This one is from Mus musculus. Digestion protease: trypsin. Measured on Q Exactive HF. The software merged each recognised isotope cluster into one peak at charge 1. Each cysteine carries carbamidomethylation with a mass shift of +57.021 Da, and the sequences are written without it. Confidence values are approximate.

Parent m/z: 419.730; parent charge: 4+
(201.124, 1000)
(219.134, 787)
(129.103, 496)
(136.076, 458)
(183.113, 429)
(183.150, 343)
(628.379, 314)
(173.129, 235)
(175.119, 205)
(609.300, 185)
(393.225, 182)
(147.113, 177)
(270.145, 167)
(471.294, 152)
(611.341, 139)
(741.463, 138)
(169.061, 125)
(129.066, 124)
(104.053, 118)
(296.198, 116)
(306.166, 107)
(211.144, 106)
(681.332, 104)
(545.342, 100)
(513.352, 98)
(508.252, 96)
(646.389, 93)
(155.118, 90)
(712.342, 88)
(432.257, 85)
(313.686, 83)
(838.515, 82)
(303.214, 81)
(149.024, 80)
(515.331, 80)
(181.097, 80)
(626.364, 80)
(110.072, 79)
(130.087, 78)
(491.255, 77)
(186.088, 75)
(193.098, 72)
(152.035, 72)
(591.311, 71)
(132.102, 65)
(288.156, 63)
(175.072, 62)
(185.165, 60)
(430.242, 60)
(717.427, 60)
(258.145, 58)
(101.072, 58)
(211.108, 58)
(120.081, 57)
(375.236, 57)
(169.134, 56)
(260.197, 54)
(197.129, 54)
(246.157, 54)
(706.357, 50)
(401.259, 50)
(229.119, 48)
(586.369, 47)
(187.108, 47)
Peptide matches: {"GQGSTKELSAATLEKR": 0.90}
Elemental formula: C69H122N22O26
Calculated mass: 1674.8901 Da
Explained intensity: 13%
Cleavages seen: 7 of 15
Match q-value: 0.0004
Protein match: Surfeit locus protein 6 (Surf6, P70279)
Position in protein: 128-143
Taxon: Mus musculus
Observed mass: 1674.891 Da
Order taken from the database: G1-Q2, G3-A10
What each peak is: y5-H2O = 628.38; y1 = 175.12; b2-NH3 = 169.06; y4 = 545.34; y5 = 646.39; y3 = 432.26; y2 = 303.21; b2 = 186.09; y6 = 717.43; immonium Q = 101.07